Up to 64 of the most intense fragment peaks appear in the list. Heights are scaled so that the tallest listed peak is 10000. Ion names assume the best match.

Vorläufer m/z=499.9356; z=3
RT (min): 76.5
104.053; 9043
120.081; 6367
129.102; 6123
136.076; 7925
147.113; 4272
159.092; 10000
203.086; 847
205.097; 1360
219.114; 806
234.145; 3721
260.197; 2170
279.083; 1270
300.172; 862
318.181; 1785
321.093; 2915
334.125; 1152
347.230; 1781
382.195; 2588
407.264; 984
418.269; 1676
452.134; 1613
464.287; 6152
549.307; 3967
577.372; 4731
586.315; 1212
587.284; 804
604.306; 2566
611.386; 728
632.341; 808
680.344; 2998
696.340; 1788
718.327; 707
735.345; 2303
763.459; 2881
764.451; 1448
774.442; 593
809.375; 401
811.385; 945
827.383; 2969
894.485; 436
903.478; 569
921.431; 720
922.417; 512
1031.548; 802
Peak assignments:
ion	m/z
y1 +K	147.113
y2 +L	260.197
y3 +F	407.264
y4 +G	464.287
y5 +L	577.372
y6 +W	763.459
y7 +M	894.485
b5	604.306
b6 +M	735.345
b7 +W	921.431
y1-18	129.102
b5-17	587.284
b6-17	718.327
internal GF	205.097
internal AF	219.114
internal WL	300.172
internal LGF	318.181
imm. M	104.053
imm. F	120.081
imm. W	159.092
ID: KAFQEMWLGFLK
Posterior probability: 99%
Competing matches: none in contention
Modifications: none | Elemental formula: C73H108N16O16S | Calculated monoisotopic mass: 1496.7850 Da | Mass error: -0.0 ppm | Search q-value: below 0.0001 | From protein: Nucleolar complex protein 4 homolog (Noc4l, Q8BHY2) | Position in protein: 250-261 | Observed mass: 1496.785 Da

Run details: Biological source: Mus musculus. The sample was digested using trypsin. Precursors were fragmented using HCD; instrument: Q Exactive HF-X.